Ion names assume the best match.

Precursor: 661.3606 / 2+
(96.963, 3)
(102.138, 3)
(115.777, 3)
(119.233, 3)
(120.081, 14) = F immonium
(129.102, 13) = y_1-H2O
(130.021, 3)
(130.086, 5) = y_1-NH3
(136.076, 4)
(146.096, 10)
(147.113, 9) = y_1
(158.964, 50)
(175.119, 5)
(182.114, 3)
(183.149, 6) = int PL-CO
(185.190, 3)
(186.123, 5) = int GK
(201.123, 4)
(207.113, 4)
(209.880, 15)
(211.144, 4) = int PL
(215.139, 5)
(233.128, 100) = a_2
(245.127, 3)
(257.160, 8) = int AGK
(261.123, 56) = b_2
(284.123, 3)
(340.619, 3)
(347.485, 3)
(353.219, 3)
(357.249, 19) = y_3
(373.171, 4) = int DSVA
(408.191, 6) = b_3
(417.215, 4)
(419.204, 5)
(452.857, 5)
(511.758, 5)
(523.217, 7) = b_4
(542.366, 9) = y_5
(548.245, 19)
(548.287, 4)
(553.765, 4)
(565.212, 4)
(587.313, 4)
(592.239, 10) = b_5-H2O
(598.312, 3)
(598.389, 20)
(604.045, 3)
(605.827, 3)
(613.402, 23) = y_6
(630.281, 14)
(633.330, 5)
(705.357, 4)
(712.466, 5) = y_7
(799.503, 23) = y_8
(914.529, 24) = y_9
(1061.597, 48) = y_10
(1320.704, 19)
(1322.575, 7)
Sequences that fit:
  [+26.0157]-SFFDSVAGKPLK | 70%
Precursor neutral mass: 1320.707 Da

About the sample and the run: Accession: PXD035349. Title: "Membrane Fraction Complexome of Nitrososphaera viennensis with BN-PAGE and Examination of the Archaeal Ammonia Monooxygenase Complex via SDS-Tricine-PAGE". The sample analysed here came from Nitrososphaera viennensis EN76. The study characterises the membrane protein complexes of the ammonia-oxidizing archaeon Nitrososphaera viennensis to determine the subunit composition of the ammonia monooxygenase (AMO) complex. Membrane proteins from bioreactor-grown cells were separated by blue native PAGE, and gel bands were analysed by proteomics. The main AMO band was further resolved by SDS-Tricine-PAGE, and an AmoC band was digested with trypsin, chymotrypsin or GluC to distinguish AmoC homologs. Enzyme used for proteolysis: trypsin. The instrument used was Q Exactive HF. Note that fragments of known charge are reported as if singly charged.